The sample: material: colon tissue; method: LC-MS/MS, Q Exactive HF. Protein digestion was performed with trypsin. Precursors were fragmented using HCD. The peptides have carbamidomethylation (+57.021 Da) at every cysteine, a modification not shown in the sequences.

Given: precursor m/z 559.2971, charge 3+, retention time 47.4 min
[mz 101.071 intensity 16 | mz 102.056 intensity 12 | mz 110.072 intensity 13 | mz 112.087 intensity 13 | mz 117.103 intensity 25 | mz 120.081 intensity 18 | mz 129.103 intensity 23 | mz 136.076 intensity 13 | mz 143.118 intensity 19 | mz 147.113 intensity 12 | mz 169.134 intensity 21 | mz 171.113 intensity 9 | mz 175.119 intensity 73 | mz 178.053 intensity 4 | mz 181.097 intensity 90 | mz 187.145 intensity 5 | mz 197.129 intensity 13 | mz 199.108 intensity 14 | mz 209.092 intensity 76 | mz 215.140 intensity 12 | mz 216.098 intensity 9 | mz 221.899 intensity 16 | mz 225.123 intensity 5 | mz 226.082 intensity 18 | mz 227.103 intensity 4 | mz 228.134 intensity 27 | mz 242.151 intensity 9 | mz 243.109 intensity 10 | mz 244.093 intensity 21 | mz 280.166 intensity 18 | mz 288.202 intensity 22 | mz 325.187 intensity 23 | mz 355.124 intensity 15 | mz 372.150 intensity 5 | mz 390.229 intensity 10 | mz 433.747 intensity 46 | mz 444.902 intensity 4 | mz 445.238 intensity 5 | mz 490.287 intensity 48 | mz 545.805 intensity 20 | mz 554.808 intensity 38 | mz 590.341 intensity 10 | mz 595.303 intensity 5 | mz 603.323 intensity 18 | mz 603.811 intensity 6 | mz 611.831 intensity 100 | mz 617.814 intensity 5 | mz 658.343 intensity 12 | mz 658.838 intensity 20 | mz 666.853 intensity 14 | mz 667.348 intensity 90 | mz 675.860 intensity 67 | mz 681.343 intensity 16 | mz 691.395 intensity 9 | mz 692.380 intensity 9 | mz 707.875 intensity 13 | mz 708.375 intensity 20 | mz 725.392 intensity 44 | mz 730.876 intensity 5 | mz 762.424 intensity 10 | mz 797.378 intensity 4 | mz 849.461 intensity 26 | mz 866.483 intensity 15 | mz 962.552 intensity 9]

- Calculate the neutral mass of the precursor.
  Taking the proton mass 1.00728 off the m/z and then multiplying by 3 gives 1674.869 Da.

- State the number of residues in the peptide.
  14 residues in total.

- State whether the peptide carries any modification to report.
  No reportable modification.

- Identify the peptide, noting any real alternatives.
  EPVQNEISATYIRR - high, 99%

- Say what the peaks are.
  y(1)+ +R: 175.119
y(6)++: 390.229
y(7)+ +S: 866.483
y(7)++: 433.747
y(8)++ +I: 490.287
y(9)++ +E: 554.808
y(10)++ +N: 611.831
y(11)++ +Q: 675.860
y(12)++ +V: 725.392
b(2)+ +EP: 227.103
y(4)-NH3+: 590.341
y(5)-NH3+: 691.395
y(6)-NH3+: 762.424
y(7)-NH3+: 849.461
y(9)-H2O++: 545.805
y(10)-NH3++: 603.323
y(11)-H2O++: 666.853
y(11)-NH3++: 667.348
b(2)-H2O+: 209.092
a(1)+: 102.056
a(2)+: 199.108
internal PV-CO: 169.134
internal PV: 197.129
internal NE-CO: 216.098
internal NE-H2O: 226.082
internal VQ: 228.134
internal QN: 243.109
internal NE: 244.093
internal PVQ: 325.187
internal QNE: 372.150
imm(Q): 101.071
imm(R-NH3): 112.087
imm(Y): 136.076